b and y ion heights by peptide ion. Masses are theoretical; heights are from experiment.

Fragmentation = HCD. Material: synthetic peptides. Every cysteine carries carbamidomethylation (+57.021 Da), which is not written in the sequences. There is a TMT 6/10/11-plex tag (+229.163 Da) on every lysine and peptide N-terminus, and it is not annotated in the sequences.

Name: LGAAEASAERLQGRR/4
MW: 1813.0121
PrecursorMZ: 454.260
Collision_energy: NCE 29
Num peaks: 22
175.119 170 y1
262.500 60 y6+++
329.193 20 y8+++
343.254 20 b1
358.204 180 y9+++
381.883 729 y10+++
393.246 30 y6++
400.276 110 b2
424.897 110 y11+++
448.576 110 y12+++
457.768 120 y7++
471.313 589 b3
493.286 440 y8++
516.300 10 y4
536.802 999 y9++
542.350 659 b4
547.307 50 b14+++
572.321 759 y10++
636.842 250 y11++
671.393 669 b5
736.390 80 y14++
742.430 100 b6

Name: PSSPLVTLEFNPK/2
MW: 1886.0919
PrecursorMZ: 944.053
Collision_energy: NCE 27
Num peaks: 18
376.276 70 y1
414.255 120 b2
473.328 999 y2
501.287 440 b3
587.371 170 y3
711.424 100 b5
734.440 170 y4
810.492 220 b6
863.482 100 y5
911.540 100 b7
976.567 70 y6
1024.624 60 b8
1077.614 130 y7
1153.667 100 b9
1176.683 40 y8
1300.735 50 b10
1386.819 120 y10
1414.778 150 b11

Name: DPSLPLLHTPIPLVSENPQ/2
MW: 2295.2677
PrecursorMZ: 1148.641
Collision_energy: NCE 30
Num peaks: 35
147.076 30 y1
244.129 360 y2
345.197 699 b1
358.172 100 y3
529.282 60 b3
574.247 30 y5
602.350 270 b9++
642.366 320 b4
650.877 30 b10++
673.315 30 y6
707.419 420 b11++
739.419 30 b5
755.945 30 b12++
812.487 280 b13++
852.503 150 b6
862.021 460 b14++
883.452 320 y8
905.537 90 b15++
965.587 280 b7
970.059 260 b16++
976.546 20 y18++
1027.080 999 b17++
1075.607 100 b18++
1093.589 120 y10
1102.646 300 b8
1194.636 70 y11
1203.693 300 b9
1331.695 50 y12
1413.830 260 b11
1444.779 10 y13
1623.967 30 b13
1654.916 50 y15
1723.036 20 b14
1939.110 20 b16
1952.085 70 y18